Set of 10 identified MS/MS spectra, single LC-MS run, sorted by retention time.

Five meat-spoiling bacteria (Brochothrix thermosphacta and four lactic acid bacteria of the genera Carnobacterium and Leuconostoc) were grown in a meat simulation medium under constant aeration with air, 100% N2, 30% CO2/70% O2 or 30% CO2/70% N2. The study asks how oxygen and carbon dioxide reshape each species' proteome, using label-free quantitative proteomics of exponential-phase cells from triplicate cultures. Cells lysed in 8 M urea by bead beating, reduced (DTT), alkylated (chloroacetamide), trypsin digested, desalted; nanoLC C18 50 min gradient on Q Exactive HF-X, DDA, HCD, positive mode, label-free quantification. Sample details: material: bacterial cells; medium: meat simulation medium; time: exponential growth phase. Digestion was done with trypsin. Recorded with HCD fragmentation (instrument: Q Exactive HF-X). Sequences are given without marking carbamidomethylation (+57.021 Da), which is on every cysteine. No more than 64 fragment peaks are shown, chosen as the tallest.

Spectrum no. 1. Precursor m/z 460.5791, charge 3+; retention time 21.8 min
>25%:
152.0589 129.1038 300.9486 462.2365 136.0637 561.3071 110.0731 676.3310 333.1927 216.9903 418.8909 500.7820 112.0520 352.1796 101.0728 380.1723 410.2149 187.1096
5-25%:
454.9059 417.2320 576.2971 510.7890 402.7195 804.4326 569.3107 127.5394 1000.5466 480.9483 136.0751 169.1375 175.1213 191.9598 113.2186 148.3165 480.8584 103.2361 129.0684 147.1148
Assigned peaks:
a2: 101.0728
H immonium: 110.0731
b2: 129.0684
y1: 175.1213
y3: 333.1927
a4: 352.1796
b4: 380.1723
y7(2+): 402.7195
b8(2+): 410.2149
p-NH3(3+): 454.9059
y4: 462.2365
y9(2+): 500.7820
y5: 561.3071
y10(2+): 569.3107
b6: 576.2971
y6: 676.3310
y7: 804.4326
y9: 1000.5466
Interpretation: GANHPVKDVETGR
Probability: 99%
Matched intensity: 48%
Taxon: Brochothrix thermosphacta

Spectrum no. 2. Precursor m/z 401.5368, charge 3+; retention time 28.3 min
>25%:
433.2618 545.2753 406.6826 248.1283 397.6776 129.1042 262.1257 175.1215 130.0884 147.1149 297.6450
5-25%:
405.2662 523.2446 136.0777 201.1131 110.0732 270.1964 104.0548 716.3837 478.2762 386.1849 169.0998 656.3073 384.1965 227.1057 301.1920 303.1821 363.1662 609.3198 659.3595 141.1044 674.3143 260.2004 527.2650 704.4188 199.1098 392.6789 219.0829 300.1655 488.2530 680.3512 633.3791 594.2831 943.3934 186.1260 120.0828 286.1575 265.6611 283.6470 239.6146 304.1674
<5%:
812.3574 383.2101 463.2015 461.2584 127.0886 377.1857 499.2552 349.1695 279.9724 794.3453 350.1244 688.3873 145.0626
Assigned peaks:
M immonium: 104.0548
H immonium: 110.0732
y1-H2O: 129.1042
y1-NH3: 130.0884
y1: 147.1149
y2: 260.2004
b4(2+): 262.1257
b5(2+): 297.6450
int(MSM): 350.1244
b6(2+): 363.1662
b3: 386.1849
b7-H2O(2+): 397.6776
b7(2+): 406.6826
b8-H2O(2+): 463.2015
y4: 478.2762
b4: 523.2446
b5: 594.2831
y5: 609.3198
y6: 680.3512
b7-H2O: 794.3453
b7: 812.3574
b8: 943.3934
Interpretation: NRDHAMSMLK
Probability: 99%
Matched intensity: 41%
Taxon: Brochothrix thermosphacta
Apparently also in the isolation window: RLYPEGSPER (3+, m/z 401.88): y1 175.1215, b2 270.1964, y2 304.1674, b3 433.2618, y4 488.2530, y5 545.2753, b5 659.3595, b6 716.3837

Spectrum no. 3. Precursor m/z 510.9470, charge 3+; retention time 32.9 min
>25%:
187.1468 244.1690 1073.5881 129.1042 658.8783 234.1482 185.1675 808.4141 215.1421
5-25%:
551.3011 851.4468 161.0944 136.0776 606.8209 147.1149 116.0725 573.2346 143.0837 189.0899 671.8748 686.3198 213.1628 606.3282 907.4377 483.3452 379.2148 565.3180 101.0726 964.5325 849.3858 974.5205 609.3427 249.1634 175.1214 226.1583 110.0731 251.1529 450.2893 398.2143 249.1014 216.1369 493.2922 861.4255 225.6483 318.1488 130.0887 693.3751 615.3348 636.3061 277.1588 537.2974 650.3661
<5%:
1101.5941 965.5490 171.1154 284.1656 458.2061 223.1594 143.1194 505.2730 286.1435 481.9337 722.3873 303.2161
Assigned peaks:
Q immonium: 101.0726
H immonium: 110.0731
a2: 161.0944
y1: 175.1214
b2: 189.0899
y3(2+): 225.6483
b3-H2O: 284.1656
y2: 303.2161
int(IQH): 379.2148
y3: 450.2893
y12(3+): 481.9337
p-NH3(3+): 505.2730
y9(2+): 551.3011
y4: 565.3180
y10-H2O(2+): 606.3282
y10-NH3(2+): 606.8209
y10(2+): 615.3348
y11(2+): 671.8748
y5: 693.3751
y7: 851.4468
y8: 964.5325
y9: 1101.5941
Interpretation: STIQHLGTQDFKR
Probability: 99%
Matched intensity: 26%
Taxon: Brochothrix thermosphacta

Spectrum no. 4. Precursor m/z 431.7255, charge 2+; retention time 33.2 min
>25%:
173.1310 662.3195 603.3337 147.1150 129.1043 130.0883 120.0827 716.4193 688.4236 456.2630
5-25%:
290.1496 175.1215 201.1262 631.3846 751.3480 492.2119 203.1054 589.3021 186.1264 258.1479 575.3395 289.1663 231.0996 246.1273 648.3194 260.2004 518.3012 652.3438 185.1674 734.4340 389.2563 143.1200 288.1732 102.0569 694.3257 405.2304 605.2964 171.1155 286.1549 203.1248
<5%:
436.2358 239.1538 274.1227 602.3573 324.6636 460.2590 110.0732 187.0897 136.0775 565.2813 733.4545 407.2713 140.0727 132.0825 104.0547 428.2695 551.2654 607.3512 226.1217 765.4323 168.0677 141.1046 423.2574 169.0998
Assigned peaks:
a2: 173.1310
y1: 175.1215
b2: 201.1262
b3: 258.1479
y2: 290.1496
y4: 492.2119
y5: 605.2964
y6: 662.3195
Interpretation: SLGLSDDR
Probability: 99%
Matched intensity: 29%
Taxon: Brochothrix thermosphacta

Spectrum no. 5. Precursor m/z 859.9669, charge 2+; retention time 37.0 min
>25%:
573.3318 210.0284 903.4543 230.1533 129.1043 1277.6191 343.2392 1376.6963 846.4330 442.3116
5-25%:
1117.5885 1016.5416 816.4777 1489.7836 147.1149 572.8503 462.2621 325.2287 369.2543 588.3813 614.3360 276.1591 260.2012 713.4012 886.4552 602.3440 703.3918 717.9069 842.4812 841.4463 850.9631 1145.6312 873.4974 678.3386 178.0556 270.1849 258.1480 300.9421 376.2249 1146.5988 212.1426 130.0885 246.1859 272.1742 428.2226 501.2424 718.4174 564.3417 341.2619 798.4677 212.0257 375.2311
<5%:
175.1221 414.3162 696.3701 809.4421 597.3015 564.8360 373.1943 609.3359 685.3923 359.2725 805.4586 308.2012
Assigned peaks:
y1-H2O: 129.1043
y1-NH3: 130.0885
y1: 147.1149
b2-H2O: 212.1426
b2: 230.1533
y2-H2O: 258.1480
y2: 276.1591
b3-H2O: 325.2287
int(KIV): 341.2619
b3: 343.2392
int(IVC): 373.1943
y3: 375.2311
a4: 414.3162
b4: 442.3116
y4: 462.2621
b5: 602.3440
y6: 678.3386
b6: 703.3918
b7-H2O: 798.4677
y15(2+): 809.4421
b7: 816.4777
y8: 846.4330
p-H2O(2+): 850.9631
b8: 873.4974
y9: 903.4543
y10: 1016.5416
y11: 1117.5885
y12: 1277.6191
y13: 1376.6963
y14: 1489.7836
Interpretation: TKIVCTIGPASESVEK
Probability: 99%
Matched intensity: 58%
Taxon: Brochothrix thermosphacta

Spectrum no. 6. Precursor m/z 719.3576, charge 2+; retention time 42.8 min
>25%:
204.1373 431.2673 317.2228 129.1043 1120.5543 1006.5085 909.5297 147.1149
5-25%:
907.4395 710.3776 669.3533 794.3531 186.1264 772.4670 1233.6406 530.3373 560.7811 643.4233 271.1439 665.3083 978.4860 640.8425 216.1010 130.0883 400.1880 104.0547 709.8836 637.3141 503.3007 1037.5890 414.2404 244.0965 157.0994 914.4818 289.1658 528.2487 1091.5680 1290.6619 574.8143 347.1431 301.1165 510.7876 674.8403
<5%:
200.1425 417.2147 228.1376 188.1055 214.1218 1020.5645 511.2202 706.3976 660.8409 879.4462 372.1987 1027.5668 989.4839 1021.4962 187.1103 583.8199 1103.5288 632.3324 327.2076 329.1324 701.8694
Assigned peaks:
M immonium: 104.0547
a2: 188.1055
b2: 216.1010
y3: 289.1658
b3-H2O: 329.1324
b3: 347.1431
y5: 503.3007
y9-CH4SO: 914.4818
y9: 978.4860
y10-CH4SO: 1027.5668
y10: 1091.5680
Interpretation: NTMIDM[+15.9949]NVTLGGR
Probability: 90%
Matched intensity: 10%
Taxon: Brochothrix thermosphacta

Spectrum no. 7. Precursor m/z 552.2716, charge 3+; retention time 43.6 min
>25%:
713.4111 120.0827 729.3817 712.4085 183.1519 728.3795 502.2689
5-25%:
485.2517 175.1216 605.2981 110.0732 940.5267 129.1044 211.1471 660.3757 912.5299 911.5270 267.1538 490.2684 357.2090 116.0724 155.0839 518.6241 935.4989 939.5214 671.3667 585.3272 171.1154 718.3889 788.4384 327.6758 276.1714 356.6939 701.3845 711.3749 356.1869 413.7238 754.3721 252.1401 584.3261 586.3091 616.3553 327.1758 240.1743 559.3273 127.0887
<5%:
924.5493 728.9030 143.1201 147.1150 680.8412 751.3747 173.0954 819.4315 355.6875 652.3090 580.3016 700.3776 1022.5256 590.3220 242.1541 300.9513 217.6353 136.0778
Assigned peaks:
H immonium: 110.0732
F immonium: 120.0827
y1-H2O: 129.1044
y1: 147.1150
a2: 267.1538
y10(2+): 580.3016
y5: 590.3220
y12(2+): 680.8412
y7-NH3: 729.3817
y13(2+): 754.3721
y9: 1022.5256
Interpretation: FFNSHFEGVTENVK
Probability: 90%
Matched intensity: 23%

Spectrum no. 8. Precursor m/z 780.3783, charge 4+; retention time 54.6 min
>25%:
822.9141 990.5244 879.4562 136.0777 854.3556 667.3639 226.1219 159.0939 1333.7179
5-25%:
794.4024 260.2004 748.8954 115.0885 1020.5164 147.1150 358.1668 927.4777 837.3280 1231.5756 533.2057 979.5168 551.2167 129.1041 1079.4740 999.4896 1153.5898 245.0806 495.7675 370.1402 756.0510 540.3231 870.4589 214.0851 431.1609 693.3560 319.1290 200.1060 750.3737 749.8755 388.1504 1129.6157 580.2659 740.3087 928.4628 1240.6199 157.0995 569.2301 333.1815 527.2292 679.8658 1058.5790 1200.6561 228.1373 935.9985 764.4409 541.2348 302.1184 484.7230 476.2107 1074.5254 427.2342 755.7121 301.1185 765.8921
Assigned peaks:
y1-H2O: 129.1041
Y immonium: 136.0777
y1: 147.1150
W immonium: 159.0939
y2: 260.2004
int(DEL): 358.1668
int(WDE): 431.1609
b8(2+): 476.2107
int(PQWD): 527.2292
y11(2+): 667.3639
b6: 740.3087
y12(2+): 748.8954
y18(3+): 755.7121
y18(3+) 13C: 756.0510
y6: 764.4409
b7-NH3: 837.3280
b7: 854.3556
y15(2+): 927.4777
y16(2+): 1020.5164
b9: 1079.4740
y11: 1333.7179
Interpretation: VMHEENNPQWDELYPTEEIFKNDIK
Probability: 90%
Matched intensity: 37%
Taxon: Brochothrix thermosphacta

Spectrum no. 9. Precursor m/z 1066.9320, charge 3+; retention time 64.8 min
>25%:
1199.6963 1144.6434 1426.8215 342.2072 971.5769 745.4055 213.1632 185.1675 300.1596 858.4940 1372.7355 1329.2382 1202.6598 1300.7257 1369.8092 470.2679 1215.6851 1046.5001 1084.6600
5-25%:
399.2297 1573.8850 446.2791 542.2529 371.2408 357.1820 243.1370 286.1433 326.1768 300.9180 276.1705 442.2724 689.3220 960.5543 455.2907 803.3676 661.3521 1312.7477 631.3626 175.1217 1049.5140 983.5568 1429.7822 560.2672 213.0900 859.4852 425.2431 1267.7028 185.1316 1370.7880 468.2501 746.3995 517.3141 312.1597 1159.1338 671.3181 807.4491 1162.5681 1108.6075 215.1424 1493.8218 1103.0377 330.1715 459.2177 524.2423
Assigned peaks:
a2: 185.1675
b2: 213.1632
int(ELS-H2O): 312.1597
int(ELS): 330.1715
b3: 342.2072
int(NEI): 357.1820
y4-H2O: 442.2724
b4: 455.2907
y6: 661.3521
y9: 960.5543
b10: 983.5568
y21(2+): 1108.6075
y22(2+): 1159.1338
y23(2+): 1202.6598
y12: 1267.7028
y25(2+): 1300.7257
y26(2+): 1329.2382
y27(2+): 1372.7355
y29(2+): 1493.8218
Interpretation: VIELSGPVSTSYTVTGNLLGHISIVSNEIAK
Probability: 90%
Matched intensity: 30%
Taxon: Brochothrix thermosphacta

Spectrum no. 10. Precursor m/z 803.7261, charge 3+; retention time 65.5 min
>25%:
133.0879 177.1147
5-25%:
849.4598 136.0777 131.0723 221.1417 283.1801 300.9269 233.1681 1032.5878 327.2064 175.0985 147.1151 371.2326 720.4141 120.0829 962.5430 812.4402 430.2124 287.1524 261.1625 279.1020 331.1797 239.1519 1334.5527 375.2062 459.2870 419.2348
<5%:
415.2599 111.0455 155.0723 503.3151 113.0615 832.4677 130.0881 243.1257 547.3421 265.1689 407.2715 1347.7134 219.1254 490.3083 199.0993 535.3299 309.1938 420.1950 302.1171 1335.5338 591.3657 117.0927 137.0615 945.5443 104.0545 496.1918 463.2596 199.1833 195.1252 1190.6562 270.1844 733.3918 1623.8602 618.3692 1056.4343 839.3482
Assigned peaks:
M immonium: 104.0545
F immonium: 120.0829
y1-NH3: 130.0881
Y immonium: 136.0777
y1: 147.1151
y3: 407.2715
b5: 496.1918
y4: 535.3299
y6: 720.4141
y7: 849.4598
y8: 962.5430
b11: 1056.4343
y10: 1190.6562
Interpretation: SGMGYTGSDSIYDLIENAQFIK
Probability: 90%
Matched intensity: 17%
Taxon: Brochothrix thermosphacta